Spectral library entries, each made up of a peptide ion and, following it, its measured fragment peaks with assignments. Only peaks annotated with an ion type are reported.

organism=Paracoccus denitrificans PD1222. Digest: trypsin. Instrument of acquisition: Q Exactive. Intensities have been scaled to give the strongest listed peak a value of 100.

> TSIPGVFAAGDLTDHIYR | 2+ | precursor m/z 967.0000
155.0816[40] = int PG
161.0923[2] = a(2)
171.0765[6] = b(2)-H2O
175.1194[11] = y(1)
189.0871[17] = b(2)
219.1129[3] = int FA
254.1501[58] = int PGV
284.1607[24] = b(3)-H2O
338.1816[16] = y(2)
355.1982[7] = int SIPG
401.2189[23] = int PGVF
451.2682[7] = y(3)
472.2563[21] = int PGVFA
527.3179[5] = a(6)
537.3035[8] = b(6)-H2O
543.2946[15] = int PGVFAA
555.3096[2] = b(6)
580.7900[3] = y(10)^2
588.3260[54] = y(4)
684.3712[3] = b(7)-H2O
689.8393[10] = y(12)^2
703.3593[8] = y(5)
739.3782[4] = y(13)^2
804.4002[11] = y(6)
807.4061[6] = y(15)-H2O^2
816.4128[100] = y(15)^2
872.9572[12] = y(16)^2
917.4855[28] = y(7)
1032.5100[11] = y(8)
1089.5328[53] = y(9)
1160.5730[55] = y(10)
1231.6060[52] = y(11)
1361.6637[5] = y(12)-NH3
1378.6771[68] = y(12)
1477.7441[6] = y(13)
1534.7574[14] = y(14)
1631.8234[44] = y(15)
Assignment confidence: fairly high

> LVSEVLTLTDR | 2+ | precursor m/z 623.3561
86.0972[62] = L/I immonium
102.0555[1] = E immonium
158.0925[1] = y(1)-NH3
169.0975[1] = int VS-H2O
175.1192[22] = y(1)
185.1650[100] = a(2)
187.1075[3] = int VS
189.0871[6] = int SE-CO
197.1290[1] = int LT-H2O
199.0713[1] = int SE-H2O
201.1233[4] = int EV-CO
213.1599[40] = b(2)
215.1395[2] = int LT
217.0821[20] = int SE
229.1188[2] = int EV
282.1815[4] = b(3)-H2O
290.1456[2] = y(2)
298.1400[5] = int VSE-H2O
300.1922[6] = b(3)
316.1506[17] = int VSE
374.1677[2] = y(3)-NH3
391.1938[7] = y(3)
400.2352[1] = y(7)-H2O^2
401.2399[2] = a(4)
411.2239[7] = b(4)-H2O
415.2189[3] = int VSEV
429.2341[10] = b(4)
500.3102[2] = a(5)
504.2780[10] = y(4)
510.2918[2] = b(5)-H2O
528.3033[3] = b(5)
587.3141[1] = y(5)-H2O
605.3260[27] = y(5)
700.4033[2] = y(6)-H2O
718.4099[38] = y(6)
817.4775[20] = y(7)
946.5215[9] = y(8)
1015.5399[3] = y(9)-H2O
1033.5535[72] = y(9)
1132.6204[4] = y(10)
Assignment confidence: high

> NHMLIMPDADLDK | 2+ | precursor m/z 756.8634
110.0715[20] = H immonium
129.1027[18] = y(1)-H2O
130.0867[4] = y(1)-NH3
147.1132[17] = y(1)
235.0828[44] = b(2)-NH3
252.1095[100] = b(2)
262.1400[5] = y(2)
284.1264[5] = int PDA
365.1413[5] = b(3)-H2O
366.1238[14] = b(3)-NH3
375.2267[10] = y(3)
383.1502[46] = b(3)
399.1520[12] = int PDAD
479.2094[6] = b(4)-NH3
490.2506[5] = y(4)
496.2331[23] = b(4)
512.2378[4] = b(9)^2
561.2872[13] = y(5)
609.3229[19] = b(5)
627.2653[5] = int PDADLD
740.3591[6] = b(6)
773.3682[43] = y(7)
904.4119[27] = y(8)
1017.4871[23] = y(9)
1130.5786[22] = y(10)
1261.6172[18] = y(11)
Assignment confidence: high